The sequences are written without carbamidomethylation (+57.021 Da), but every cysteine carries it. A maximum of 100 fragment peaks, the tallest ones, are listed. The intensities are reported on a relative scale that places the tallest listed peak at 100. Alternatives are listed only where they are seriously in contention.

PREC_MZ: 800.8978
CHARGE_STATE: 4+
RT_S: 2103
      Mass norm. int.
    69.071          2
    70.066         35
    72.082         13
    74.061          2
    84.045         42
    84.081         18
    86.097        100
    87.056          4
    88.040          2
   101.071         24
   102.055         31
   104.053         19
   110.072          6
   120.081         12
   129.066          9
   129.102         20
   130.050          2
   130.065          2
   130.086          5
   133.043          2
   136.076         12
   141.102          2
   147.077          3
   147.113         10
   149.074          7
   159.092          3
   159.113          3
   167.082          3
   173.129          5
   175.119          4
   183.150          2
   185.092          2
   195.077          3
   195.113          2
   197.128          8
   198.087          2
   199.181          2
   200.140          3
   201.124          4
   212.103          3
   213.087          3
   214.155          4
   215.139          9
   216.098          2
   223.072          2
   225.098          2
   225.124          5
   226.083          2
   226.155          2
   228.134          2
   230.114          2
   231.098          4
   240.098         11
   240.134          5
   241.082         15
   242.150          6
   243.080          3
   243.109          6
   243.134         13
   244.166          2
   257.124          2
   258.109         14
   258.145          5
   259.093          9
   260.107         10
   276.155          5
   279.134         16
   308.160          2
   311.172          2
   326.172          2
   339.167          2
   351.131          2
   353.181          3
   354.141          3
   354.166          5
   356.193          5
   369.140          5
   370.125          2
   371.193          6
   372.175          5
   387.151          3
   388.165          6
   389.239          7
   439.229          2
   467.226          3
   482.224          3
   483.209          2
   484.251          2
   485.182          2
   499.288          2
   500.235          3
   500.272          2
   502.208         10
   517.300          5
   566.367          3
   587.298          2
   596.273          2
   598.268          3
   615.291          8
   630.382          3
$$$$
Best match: MQQNIQELEEQLEEEESARQKLQLEK
How sure: high, 90%
Alternative assignments: -
Mods: none
Calculated mass: 3199.5667 Da
Precursor error: -1.4 ppm
Intensity explained: 55%
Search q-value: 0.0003
Source protein: Myosin-9 (Myh9, Q8VDD5)
Taxon: Mus musculus
Order not shown by the fragments: M1-Q2, Q6-K21
Peaks accounted for: 74.061 = y(1)^2, 84.045 = immonium E-18, 84.081 = immonium K-17, 86.097 = immonium L/I, 87.056 = immonium N, 101.071 = immonium Q, 102.055 = immonium E, 104.053 = immonium M, 129.102 = y(1)-18, 130.086 = y(1)-17, 147.113 = y(1), 243.080 = b(2)-17, 258.145 = y(2)-18, 260.107 = b(2), 276.155 = y(2), 353.181 = int IQE-18, 354.166 = int ELE-18, 356.193 = int QNI, 369.140 = int EEQ-18, 371.193 = int IQE, 372.175 = int ELE, 387.151 = int EEQ, 388.165 = b(3), 389.239 = y(3), 484.251 = int QQNI, 485.182 = b(4)-17, 499.288 = y(4)-18, 500.235 = int QELE, 500.272 = y(4)-17, 502.208 = b(4), 517.300 = y(4), 587.298 = a(5), 598.268 = b(5)-17, 615.291 = b(5), 630.382 = y(5)

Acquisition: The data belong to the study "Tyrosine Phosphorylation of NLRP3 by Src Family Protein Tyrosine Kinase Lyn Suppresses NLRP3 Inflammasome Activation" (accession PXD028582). Sample from Mus musculus. Digestion enzyme: trypsin. Spectra from Q Exactive HF.